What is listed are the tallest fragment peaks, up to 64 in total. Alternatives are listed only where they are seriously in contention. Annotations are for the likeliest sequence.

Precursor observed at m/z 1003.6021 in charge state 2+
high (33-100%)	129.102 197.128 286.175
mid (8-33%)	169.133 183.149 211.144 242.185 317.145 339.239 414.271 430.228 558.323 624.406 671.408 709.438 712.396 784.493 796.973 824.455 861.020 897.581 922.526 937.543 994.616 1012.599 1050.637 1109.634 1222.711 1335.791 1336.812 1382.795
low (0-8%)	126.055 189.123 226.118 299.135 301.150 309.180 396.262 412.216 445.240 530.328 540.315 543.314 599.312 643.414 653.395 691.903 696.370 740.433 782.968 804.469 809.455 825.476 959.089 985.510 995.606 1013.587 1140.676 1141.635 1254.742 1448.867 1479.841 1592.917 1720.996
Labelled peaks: 189.123 y2 +VA, 286.175 y3 +P, 414.271 y4 +K, 624.406 y6 +PI, 994.616 y9 +KNQ, 1109.634 y10 +D, 1222.711 y11 +L, 1335.791 y12 +L, 1448.867 y13 +I, 242.185 b2 +LK, 558.323 b6, 671.408 b7 +I, 784.493 b8 +L, 897.581 b9 +L, 1012.599 b10 +D, 1254.742 b12 +KN, 1382.795 b13 +Q, 691.903 b13^2, 1479.841 b14 +P, 740.433 b14^2, 1592.917 b15 +I, 796.973 b15^2, 861.020 b16^2 +K, 959.089 b18^2 +PV, 396.262 y4-H2O, 540.315 b6-H2O, 653.395 b7-H2O, 530.328 a6, 643.414 a7, 169.133 PV-CO internal, 183.149 PI-CO internal, 197.128 PV internal, 211.144 PI internal, 226.118 QP internal, 317.145 GSTA internal, 339.239 PIK internal
Possible sequences:
1. LKGSTAILLDKNQPIKPVA: 0.99
Molecular formula: C91H160N24O26
Precursor mass error: -2.0 ppm
Matched intensity: 64%
Bond coverage: 13 of 18
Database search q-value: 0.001
Source protein: Uncharacterized protein LOC103524647 isoform X1 (LOC103524647, A0A1S3DUM4)
Residues: 30-48
Species: Diaphorina citri
Precursor neutral mass: 2005.190 Da

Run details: Species of origin: Diaphorina citri. Was there a digestion step? No, the peptides were measured without protease treatment. Data acquired on Orbitrap Fusion Lumos.